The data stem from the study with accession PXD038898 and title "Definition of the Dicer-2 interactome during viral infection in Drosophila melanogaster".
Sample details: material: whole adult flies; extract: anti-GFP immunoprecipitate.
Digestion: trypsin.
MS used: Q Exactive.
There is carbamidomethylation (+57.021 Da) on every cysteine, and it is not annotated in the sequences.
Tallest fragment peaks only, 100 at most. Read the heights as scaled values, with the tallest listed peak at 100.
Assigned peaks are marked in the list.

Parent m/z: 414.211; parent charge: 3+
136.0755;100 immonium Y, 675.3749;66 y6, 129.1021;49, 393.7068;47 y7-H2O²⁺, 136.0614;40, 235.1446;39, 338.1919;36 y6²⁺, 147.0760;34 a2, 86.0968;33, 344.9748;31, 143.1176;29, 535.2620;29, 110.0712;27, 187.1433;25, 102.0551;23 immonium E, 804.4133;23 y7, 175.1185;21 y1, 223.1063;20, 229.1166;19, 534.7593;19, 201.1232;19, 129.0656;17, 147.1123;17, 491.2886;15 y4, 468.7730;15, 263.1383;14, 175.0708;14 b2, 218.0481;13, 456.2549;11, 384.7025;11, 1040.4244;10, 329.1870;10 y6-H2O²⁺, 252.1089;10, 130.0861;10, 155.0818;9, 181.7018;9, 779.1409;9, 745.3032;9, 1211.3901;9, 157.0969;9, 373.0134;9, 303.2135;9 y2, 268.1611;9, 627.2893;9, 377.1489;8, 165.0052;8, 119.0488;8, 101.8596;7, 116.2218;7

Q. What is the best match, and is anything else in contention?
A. SSYVEPSSTKR
Estimated probability: 0.99